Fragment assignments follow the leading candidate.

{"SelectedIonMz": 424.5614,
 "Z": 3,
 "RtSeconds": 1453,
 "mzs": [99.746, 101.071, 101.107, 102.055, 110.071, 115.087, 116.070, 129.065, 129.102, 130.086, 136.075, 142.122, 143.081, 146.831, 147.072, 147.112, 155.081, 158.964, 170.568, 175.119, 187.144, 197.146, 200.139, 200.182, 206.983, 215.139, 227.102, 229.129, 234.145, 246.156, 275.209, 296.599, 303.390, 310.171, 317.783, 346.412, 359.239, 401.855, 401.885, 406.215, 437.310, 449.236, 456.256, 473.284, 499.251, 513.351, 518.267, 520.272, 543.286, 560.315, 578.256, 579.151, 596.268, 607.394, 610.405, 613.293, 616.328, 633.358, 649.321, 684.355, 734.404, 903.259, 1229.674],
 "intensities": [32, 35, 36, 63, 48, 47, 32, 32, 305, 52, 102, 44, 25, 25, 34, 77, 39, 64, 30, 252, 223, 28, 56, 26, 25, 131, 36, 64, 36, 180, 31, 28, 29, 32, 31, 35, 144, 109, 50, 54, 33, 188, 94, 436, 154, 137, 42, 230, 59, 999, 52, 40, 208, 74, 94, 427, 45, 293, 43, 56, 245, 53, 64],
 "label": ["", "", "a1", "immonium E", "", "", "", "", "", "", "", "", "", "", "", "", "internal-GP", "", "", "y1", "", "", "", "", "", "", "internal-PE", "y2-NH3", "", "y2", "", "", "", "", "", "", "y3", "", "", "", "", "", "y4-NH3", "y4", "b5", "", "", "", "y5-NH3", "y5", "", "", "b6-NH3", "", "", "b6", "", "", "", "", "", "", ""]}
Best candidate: KSGPENVSNIAR - 99%
Formula: C52H90N18O19
Monoisotopic mass: 1270.6630 Da
Mass error: -0.5 ppm
Matched intensity: 47%
Neutral mass: 1270.662 Da
Order not fixed by the main ion series: K1-E5
Likely co-fragmented peptide: ITIATNSK (2+), giving y1 = 147.112, b2 = 215.139, y2 = 234.145, y4 = 449.236, y5 = 520.272, y6 = 633.358, y7 = 734.404

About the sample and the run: The sample is from Schistosoma mansoni. Sample details: material: esophageal fragment of adult worm; time: adult, 45 days after mouse infection. Proteins were digested with trypsin. Instrument = Q Exactive HF.